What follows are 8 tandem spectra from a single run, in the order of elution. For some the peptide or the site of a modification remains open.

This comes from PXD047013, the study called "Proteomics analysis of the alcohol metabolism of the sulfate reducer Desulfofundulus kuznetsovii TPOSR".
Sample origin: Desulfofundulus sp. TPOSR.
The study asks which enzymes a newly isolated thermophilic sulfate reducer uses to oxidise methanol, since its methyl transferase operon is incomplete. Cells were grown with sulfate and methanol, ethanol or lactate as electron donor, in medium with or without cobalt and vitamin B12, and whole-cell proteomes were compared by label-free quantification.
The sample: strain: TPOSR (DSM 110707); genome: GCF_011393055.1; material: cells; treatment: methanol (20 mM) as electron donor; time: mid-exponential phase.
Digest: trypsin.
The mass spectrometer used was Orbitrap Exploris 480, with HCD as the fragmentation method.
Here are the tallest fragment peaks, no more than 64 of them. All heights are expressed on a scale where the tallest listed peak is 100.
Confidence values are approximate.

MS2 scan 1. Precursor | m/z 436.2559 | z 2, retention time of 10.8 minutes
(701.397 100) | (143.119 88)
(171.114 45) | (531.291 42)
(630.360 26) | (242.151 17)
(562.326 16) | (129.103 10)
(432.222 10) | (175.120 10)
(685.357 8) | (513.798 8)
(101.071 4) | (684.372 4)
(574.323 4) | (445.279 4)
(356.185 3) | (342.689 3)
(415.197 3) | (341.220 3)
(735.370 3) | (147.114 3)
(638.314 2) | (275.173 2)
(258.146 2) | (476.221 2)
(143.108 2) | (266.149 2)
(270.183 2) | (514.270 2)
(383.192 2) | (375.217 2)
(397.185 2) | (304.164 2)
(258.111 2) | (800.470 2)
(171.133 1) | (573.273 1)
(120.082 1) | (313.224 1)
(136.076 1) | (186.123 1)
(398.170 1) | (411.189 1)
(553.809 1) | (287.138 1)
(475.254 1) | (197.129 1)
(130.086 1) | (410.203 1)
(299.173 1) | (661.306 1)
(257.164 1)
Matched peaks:
- 175.120: y1
- 432.222: y4
- 531.291: y5
- 266.149: y5^2
- 630.360: y6
- 701.397: y7
- 171.114: b2
- 242.151: b3
- 341.220: b4
- 415.197: y4-NH3
- 514.270: y5-NH3
- 684.372: y7-NH3
- 342.689: y7-NH3^2
- 143.119: a2
- 313.224: a4
- 258.111: int(DAA)
- 270.183: int(AVV)
Match: VAAVVDAAR
Match probability: 80%

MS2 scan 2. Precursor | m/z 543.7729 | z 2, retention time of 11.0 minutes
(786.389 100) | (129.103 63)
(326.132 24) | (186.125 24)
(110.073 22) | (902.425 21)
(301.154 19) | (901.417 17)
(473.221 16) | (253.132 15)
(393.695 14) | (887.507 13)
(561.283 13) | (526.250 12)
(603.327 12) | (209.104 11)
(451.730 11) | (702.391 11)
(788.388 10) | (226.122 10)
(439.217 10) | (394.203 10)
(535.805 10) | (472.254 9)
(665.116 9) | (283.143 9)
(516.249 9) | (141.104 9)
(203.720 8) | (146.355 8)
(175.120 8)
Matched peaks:
- 175.120: y1
- 561.283: y4
- 786.389: y6
- 393.695: y6^2
- 901.417: y7
- 186.125: b2
- 301.154: b3
- 283.143: b3-H2O
Match: GKDPQWEAR
Match probability: 70%

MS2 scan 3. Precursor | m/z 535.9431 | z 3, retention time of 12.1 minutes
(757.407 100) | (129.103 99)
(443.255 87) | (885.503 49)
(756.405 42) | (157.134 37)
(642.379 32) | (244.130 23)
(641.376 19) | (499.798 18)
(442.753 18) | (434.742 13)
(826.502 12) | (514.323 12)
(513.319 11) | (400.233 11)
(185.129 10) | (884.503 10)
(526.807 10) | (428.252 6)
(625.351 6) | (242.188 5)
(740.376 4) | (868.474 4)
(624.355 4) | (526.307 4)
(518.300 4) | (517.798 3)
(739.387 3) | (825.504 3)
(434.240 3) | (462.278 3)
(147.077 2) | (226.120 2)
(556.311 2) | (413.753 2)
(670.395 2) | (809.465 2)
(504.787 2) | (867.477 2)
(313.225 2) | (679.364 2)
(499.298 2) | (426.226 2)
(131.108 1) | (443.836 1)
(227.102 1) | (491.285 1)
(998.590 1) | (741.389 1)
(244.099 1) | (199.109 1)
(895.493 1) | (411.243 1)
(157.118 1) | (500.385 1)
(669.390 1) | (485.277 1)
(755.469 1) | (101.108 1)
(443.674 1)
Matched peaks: no assignments
Match: no reliable match

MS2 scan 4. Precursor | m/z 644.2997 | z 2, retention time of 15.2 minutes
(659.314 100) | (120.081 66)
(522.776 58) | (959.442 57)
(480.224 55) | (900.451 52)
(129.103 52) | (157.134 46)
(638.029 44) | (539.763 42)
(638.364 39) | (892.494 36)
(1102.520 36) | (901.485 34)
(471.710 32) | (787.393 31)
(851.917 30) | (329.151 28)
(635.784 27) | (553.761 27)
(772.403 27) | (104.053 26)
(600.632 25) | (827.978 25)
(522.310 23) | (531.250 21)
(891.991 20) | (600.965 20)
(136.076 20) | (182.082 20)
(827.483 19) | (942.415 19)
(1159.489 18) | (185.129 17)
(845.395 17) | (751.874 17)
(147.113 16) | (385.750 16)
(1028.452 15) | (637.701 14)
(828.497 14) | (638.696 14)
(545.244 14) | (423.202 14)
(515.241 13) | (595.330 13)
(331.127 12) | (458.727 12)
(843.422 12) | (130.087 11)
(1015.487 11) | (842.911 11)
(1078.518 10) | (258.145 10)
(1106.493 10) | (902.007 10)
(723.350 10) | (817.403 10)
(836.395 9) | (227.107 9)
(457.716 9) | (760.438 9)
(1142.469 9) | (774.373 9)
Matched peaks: no assignments
Match: unidentified

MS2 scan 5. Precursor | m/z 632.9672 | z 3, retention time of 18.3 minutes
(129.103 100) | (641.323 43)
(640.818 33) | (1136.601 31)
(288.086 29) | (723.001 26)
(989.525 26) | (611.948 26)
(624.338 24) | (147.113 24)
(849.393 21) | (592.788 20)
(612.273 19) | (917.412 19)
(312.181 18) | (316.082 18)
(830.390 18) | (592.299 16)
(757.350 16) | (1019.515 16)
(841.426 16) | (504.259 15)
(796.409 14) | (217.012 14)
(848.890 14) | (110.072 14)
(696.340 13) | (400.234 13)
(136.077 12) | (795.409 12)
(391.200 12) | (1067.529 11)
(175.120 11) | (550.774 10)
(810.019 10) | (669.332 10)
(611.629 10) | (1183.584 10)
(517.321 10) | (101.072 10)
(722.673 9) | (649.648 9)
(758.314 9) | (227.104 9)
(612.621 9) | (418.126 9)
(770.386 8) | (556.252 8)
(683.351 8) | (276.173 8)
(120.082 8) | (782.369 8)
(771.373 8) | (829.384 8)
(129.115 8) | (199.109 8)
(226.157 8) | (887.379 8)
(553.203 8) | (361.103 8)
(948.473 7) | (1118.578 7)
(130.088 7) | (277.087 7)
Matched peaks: no assignments
Match: unassigned

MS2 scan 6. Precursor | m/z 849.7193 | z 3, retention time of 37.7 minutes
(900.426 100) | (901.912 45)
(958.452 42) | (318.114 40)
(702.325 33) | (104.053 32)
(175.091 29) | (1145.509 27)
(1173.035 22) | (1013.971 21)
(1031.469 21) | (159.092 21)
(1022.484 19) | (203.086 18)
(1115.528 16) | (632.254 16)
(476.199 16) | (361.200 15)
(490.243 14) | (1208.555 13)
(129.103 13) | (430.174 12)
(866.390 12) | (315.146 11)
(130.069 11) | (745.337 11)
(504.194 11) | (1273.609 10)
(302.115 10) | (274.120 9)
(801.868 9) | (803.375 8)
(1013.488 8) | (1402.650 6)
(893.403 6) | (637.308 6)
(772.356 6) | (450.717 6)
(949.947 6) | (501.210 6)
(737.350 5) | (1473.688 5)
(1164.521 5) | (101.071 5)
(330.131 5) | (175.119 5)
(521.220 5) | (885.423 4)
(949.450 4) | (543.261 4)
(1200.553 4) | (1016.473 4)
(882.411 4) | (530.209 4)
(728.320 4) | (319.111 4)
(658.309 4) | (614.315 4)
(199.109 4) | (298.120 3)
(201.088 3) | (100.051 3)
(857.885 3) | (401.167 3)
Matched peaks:
- 175.119: y1
- 361.200: y2
- 490.243: y3
- 1273.609: y10
- 637.308: y10^2
- 1402.650: y11
- 1473.688: y12
- 737.350: y12^2
- 801.868: y13^2
- 866.390: y14^2
- 901.912: y15^2
- 958.452: y16^2
- 1022.484: y17^2
- 1115.528: y18^2
- 1173.035: y19^2
- 1208.555: y20^2
- 203.086: b2
- 318.114: b3
- 504.194: b4
- 632.254: b5
- 745.337: b6
- 1145.509: b10
- 857.885: y14-NH3^2
- 893.403: y15-NH3^2
- 949.450: y16-H2O^2
- 949.947: y16-NH3^2
- 1013.971: y17-NH3^2
- 1164.521: y19-NH3^2
- 175.091: a2
- 476.199: a4
- 199.109: int(PT)
- 201.088: int(AE)
- 274.120: int(DW-CO)
- 302.115: int(DW)
- 315.146: int(WQ)
- 330.131: int(AEE)
- 401.167: int(AEEA)
- 430.174: int(DWQ)
- 501.210: int(ADWQ)
- 543.261: int(DWQI)
- 101.071: immonium Q
- 104.053: immonium M
- 159.092: immonium W
Match: MADWQIAEEAEK[+42.0106]NM[+15.9949]PTPGEWR
Match probability: 98%

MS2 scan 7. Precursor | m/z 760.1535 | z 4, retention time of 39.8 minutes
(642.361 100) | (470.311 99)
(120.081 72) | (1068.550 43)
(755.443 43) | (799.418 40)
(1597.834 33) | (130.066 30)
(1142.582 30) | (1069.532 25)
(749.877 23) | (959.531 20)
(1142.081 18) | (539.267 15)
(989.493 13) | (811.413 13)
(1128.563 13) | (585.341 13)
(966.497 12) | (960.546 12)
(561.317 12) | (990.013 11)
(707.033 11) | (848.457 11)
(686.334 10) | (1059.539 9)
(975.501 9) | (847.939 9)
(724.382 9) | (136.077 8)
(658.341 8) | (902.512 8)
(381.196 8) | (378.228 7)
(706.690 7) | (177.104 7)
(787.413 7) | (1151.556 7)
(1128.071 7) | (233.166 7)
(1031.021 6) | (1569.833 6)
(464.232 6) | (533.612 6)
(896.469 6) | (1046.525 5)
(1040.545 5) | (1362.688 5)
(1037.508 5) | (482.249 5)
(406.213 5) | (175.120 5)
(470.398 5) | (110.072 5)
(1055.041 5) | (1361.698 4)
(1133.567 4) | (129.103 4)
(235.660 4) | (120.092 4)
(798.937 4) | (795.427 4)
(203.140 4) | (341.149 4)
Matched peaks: no assignments
Match: none found

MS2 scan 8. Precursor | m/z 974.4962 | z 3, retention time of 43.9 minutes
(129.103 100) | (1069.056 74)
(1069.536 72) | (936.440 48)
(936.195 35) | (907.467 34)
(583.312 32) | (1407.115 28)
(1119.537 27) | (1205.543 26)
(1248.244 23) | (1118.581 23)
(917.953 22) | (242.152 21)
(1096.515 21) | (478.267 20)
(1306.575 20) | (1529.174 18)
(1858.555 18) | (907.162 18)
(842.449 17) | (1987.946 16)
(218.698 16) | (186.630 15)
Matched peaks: no assignments
Match: not identified